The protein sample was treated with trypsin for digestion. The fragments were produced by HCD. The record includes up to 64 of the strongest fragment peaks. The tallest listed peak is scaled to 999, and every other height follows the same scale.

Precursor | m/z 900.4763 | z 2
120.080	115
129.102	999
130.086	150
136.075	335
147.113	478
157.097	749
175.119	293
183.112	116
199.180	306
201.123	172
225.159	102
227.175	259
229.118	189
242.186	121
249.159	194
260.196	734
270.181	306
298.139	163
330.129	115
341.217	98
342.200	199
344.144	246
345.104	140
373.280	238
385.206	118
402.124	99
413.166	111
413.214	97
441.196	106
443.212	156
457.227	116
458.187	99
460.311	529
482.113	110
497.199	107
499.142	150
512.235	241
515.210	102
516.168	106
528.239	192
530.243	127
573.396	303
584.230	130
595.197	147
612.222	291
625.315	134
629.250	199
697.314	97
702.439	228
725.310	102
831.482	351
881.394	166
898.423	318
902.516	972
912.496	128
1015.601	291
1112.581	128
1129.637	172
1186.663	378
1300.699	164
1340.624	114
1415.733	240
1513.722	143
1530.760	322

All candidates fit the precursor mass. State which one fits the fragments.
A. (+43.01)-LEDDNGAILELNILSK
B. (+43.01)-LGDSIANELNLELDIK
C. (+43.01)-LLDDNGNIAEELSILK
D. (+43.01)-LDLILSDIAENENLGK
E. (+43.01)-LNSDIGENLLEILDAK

C: (+43.01)-LLDDNGNIAEELSILK.

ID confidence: 0.99
Explained peaks: y(1) (147.113); y(2) (260.196); y(3) (373.280); y(4) (460.311); y(5) (573.396); y(6) (702.439); y(7) (831.482); y(8) (902.516); y(9) (1015.601); y(10) (1129.637); y(11) (1186.663); y(12) (1300.699); y(13) (1415.733); y(14) (1530.760); b(1) (157.097); b(2) (270.181); b(3) (385.206); b(8) (898.423); b(12) (1340.624); y(1)-NH3 (130.086); y(14)-NH3 (1513.722); b(8)-NH3 (881.394); a(1) (129.102); a(2) (242.186); int(LS-H2O) (183.112); int(IL-CO) (199.180); int(LS) (201.123); int(IL) (227.175); int(LD) (229.118); int(AEE) (330.129); int(LDD) (344.144); int(DDN) (345.104); int(DDNG) (402.124); int(IAEE) (443.212); int(LDDN) (458.187)